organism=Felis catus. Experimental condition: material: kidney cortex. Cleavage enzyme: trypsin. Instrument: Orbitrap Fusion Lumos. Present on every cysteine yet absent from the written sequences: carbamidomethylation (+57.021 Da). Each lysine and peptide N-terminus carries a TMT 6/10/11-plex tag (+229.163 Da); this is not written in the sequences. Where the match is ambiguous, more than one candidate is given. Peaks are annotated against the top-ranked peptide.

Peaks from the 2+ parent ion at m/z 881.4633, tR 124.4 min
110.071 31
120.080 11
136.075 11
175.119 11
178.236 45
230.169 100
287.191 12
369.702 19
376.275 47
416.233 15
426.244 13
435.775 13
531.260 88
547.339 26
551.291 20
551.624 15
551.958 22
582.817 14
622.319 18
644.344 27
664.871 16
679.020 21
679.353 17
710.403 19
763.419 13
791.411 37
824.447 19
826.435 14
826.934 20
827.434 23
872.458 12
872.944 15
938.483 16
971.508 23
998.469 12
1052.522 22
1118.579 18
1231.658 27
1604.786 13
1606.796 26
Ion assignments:
mz,ion
376.28,y1 +K
547.34,y3 +GN
710.40,y4 +Y
824.45,y5 +N
971.51,y6 +F
1118.58,y7 +F
1231.66,y8 +L
287.19,b1 +G
416.23,b2 +E
531.26,b3 +D
644.34,b4 +L
791.41,b5 +F
938.48,b6 +F
1052.52,b7 +N
763.42,a5
872.46,p-H2O++
872.94,p-NH3++
120.08,F immonium
136.08,Y immonium
230.17,whole tag
First choice: GEDLFFNYGNK - 99%
PTMs: only the fixed ones
Molecular formula: C76[13C]8H122N16[15N]2O23
Theoretical neutral mass: 1760.9139 Da
Error: -1.1 ppm
Cleavages seen: 9 of 10
Protein match: Mannose receptor C-type 1 (MRC1, A0ABI7XE34)
Protein positions: 112-122
Taxon: Felis catus
Precursor neutral mass: 1760.912 Da